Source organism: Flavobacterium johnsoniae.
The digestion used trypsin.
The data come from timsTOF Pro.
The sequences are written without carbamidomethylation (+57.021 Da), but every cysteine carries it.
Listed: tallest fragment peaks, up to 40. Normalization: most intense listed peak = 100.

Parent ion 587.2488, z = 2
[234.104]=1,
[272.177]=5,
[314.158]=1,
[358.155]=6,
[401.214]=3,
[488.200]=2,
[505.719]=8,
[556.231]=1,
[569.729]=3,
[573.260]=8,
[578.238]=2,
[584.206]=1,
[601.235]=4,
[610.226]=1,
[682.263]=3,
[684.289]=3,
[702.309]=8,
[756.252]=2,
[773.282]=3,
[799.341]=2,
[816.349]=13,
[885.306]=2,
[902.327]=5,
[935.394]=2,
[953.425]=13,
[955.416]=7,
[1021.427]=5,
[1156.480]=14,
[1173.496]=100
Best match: YGHNEGDEPR (99%)
Precursor error: -1.4 ppm | Cleavages seen: 7 of 9 | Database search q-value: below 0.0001 | Neutral mass: 1172.483 Da | Residues whose order the peaks leave open: G6-D7, P9-R10
Fragment annotation:
mz,ion
272.18,y2
401.21,y3
573.26,y5
702.31,y6
816.35,y7
953.43,y8
505.72,y9^2
358.16,b3
601.24,b5
773.28,b7
902.33,b8
556.23,y5-NH3
684.29,y6-H2O
935.39,y8-H2O
584.21,b5-NH3
756.25,b7-NH3
885.31,b8-NH3
578.24,precursor-H2O^2
1173.50,precursor